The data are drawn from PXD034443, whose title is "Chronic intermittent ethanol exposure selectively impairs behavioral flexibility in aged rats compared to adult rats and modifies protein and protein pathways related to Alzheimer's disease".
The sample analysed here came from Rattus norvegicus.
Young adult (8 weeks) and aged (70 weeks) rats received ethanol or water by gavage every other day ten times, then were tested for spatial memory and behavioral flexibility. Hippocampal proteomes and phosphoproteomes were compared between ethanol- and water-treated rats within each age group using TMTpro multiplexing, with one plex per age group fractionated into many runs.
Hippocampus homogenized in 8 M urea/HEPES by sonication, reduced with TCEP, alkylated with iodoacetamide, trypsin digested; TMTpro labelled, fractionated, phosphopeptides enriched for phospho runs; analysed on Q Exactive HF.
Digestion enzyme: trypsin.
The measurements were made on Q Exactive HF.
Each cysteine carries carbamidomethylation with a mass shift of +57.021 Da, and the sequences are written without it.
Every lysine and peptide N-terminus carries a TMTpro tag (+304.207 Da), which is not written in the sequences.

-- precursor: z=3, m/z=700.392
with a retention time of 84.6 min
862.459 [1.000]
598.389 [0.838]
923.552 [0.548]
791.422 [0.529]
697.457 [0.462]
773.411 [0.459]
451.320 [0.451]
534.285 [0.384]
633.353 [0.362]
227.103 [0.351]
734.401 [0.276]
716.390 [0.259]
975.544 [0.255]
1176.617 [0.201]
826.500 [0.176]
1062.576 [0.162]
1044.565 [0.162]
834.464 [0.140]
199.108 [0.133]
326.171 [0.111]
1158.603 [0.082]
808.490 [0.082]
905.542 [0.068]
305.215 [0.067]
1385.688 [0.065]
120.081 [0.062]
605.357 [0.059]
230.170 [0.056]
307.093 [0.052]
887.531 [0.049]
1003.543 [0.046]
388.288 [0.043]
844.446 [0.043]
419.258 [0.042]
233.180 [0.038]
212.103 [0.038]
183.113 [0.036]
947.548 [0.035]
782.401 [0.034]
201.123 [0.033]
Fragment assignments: b6 862.459, y2 598.389, y5 923.552, b5 791.422, y3 697.457, b5-18 773.411, y1 451.320, b2 534.285, b3 633.353, internal PE 227.103, b4 734.401, b4-18 716.390, b7 975.544, b9 1176.617, y4 826.500, b8 1062.576, b8-18 1044.565, a6 834.464, internal PE-28 199.108, internal PEV 326.171, b9-18 1158.603, y4-18 808.490, y5-18 905.542, cleaved tag 305.215, b11-17 1385.688, immonium F 120.081, a3 605.357, b6-18 844.446, b1 419.258, internal NP 212.103, internal VT-18 183.113, a7 947.548, internal VT 201.123
Proposed sequence: NDVTGALSNPEVFK
Match probability: 99%
Next best: none in contention
Molecular formula: C81[13C]14H153N19[15N]4O29
Share of listed intensity explained: 96%
Bond coverage: 13 of 13
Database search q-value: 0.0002
Source protein: Ribosyldihydronicotinamide dehydrogenase [quinone] (Nqo2, Q6AY80)
Organism: Rattus norvegicus
Neutral mass: 2098.154 Da